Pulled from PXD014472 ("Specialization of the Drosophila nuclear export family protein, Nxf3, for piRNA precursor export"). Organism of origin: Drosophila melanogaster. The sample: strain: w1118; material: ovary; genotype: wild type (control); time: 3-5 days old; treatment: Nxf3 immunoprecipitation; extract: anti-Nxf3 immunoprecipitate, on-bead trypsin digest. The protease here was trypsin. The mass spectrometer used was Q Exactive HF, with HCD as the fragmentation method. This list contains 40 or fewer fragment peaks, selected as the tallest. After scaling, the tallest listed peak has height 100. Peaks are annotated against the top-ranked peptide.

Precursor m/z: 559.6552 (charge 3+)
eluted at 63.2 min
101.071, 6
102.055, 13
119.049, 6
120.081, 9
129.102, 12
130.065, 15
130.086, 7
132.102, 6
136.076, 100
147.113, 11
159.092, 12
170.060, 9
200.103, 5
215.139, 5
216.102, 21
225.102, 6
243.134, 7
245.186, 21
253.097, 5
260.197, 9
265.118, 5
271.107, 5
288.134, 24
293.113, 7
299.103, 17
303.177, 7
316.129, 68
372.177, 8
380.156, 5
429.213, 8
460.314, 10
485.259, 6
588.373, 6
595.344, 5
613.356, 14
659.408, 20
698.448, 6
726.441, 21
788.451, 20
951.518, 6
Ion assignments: 136.076 -> Y immonium; 726.441 -> b6; 659.408 -> y6; 788.451 -> y7; 613.356 -> b5; 102.055 -> E immonium; 129.102 -> y1-H2O; 147.113 -> y1; 460.314 -> y4; 260.197 -> y2; 372.177 -> LEE internal; 130.086 -> y1-NH3; 243.134 -> LE internal; 293.113 -> YE internal; 951.518 -> y8; 101.071 -> Q immonium; 485.259 -> LLEE internal; 588.373 -> y5; 698.448 -> a6; 200.103 -> AQ internal; 215.139 -> LE-CO internal; 265.118 -> YE-CO internal; 595.344 -> b5-H2O
Candidates:
  KLLEELYEAQSLIK - 99%
Calculated mass: 1675.9396 Da | Matched intensity: 56% | Bonds covered: 8 of 13 | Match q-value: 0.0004 | Protein: Innexin inx4 (zpg, Q9VRX6) | Taxon: Drosophila melanogaster | Measured neutral mass: 1675.944 Da | Residues whose order the peaks leave open: K1-E5, S11-L12